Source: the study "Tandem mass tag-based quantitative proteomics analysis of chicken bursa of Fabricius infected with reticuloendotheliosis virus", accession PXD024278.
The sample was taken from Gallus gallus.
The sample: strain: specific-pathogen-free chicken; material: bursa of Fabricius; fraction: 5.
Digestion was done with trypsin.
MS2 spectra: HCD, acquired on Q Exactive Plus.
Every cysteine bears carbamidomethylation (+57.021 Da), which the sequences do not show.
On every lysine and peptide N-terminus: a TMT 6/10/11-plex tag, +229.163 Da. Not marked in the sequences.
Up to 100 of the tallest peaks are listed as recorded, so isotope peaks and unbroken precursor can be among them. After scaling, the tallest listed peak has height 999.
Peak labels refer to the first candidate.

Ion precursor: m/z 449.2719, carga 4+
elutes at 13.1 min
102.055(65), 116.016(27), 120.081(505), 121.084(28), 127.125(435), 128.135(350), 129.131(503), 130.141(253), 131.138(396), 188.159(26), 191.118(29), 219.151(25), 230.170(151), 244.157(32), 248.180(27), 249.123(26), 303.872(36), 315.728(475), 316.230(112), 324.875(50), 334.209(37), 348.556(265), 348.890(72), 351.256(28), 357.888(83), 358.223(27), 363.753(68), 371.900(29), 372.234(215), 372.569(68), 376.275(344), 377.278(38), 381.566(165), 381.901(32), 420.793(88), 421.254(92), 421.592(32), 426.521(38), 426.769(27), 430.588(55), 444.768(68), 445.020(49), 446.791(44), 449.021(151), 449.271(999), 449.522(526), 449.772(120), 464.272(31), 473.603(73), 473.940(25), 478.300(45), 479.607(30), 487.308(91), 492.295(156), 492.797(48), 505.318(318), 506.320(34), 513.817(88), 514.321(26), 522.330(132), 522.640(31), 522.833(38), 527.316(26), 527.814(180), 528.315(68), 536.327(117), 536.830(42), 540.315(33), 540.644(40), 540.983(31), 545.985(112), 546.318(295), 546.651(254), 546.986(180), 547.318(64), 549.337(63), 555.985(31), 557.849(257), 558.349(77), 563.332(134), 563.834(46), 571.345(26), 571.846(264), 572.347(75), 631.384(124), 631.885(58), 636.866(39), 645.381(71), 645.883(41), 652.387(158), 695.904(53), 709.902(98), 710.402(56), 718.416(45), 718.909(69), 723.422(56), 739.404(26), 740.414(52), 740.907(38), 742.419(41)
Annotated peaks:
  376.275 y1 +K
  505.318 y2 +E
  652.387 y3 +F
  723.422 y4 +A
  420.793 b3 2+ +KRP
  334.209 b4 3+ +C
  536.327 b5 2+ +A
  357.888 b5 3+
  571.846 b6 2+ +A
  381.566 b6 3+
  645.381 b7 2+ +F
  430.588 b7 3+
  709.902 b8 2+ +E
  473.603 b8 3+
  487.308 y2-H2O
  244.157 y2-H2O 2+
  363.753 b2-NH3 2+
  492.295 b4-NH3 2+
  527.814 b5-NH3 2+
  563.332 b6-NH3 2+
  636.866 b7-NH3 2+
  444.768 parent-H2O 4+
  449.271 parent 4+
  102.055 immonium E
  120.081 immonium F
  230.170 tag ion
  127.125 reporter
  128.135 reporter
  129.131 reporter
  130.141 reporter
  131.138 reporter
  121.084 immonium F isotope
  358.223 b5 3+ isotope
  377.278 y1 isotope
  381.901 b6 3+ isotope
  445.020 parent-H2O 4+ isotope
  449.522 parent 4+ isotope
  449.772 parent 4+ 2nd isotope
  473.940 b8 3+ isotope
  492.797 b4-NH3 2+ isotope
  506.320 y2 isotope
  528.315 b5-NH3 2+ isotope
  536.830 b5 2+ isotope
  563.834 b6-NH3 2+ isotope
  572.347 b6 2+ isotope
  645.883 b7 2+ isotope
  710.402 b8 2+ isotope
Suggested sequence: KRPCAAFEK
Confidence in the match: 99%
Mods: only the fixed ones
Theoretical neutral mass: 1793.0590 Da
Cleavages seen: 6 of 8
Measured neutral mass: 1793.058 Da
Residues the ladder does not order: K1-P3